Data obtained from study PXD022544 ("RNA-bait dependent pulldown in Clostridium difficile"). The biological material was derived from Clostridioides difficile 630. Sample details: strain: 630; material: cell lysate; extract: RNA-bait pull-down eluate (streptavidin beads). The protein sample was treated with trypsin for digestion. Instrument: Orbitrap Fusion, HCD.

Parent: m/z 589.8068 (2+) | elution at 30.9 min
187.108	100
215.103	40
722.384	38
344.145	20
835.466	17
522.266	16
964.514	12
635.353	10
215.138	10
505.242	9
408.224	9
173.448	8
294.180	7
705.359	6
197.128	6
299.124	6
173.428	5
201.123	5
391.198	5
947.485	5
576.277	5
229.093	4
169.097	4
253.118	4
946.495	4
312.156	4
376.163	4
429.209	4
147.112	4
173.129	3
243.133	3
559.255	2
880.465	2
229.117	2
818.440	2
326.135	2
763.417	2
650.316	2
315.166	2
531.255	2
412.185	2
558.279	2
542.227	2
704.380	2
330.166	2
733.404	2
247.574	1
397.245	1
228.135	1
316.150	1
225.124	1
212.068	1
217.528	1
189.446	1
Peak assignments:
y1: 147.112
y2: 294.180
y3: 408.224
y4: 522.266
y5: 635.353
y6: 722.384
y7: 835.466
y8: 964.514
b2: 215.103
b3: 344.145
y3-NH3: 391.198
y4-NH3: 505.242
y6-H2O: 704.380
y6-NH3: 705.359
y7-NH3: 818.440
y8-H2O: 946.495
y8-NH3: 947.485
b3-H2O: 326.135
a2: 187.108
a3: 316.150
internal IS-CO: 173.129
internal IS: 201.123
internal EI-CO: 215.138
internal EI-H2O: 225.124
internal LN: 228.135
internal NN: 229.093
internal VE: 229.117
internal EI: 243.133
internal EIS-H2O: 312.156
internal SLN: 315.166
internal EIS: 330.166
internal NNF: 376.163
internal SLNN: 429.209
Sequences that fit:
* DVEISLNNFK, 99%
Molecular formula: C52H83N13O18
Precursor mass error: +1.0 ppm
From protein: Aldo/keto reductase putative ferredoxin (CD630_05610, Q189A3)
Residues: 85-94
Taxon: Clostridioides difficile
Observed mass: 1177.599 Da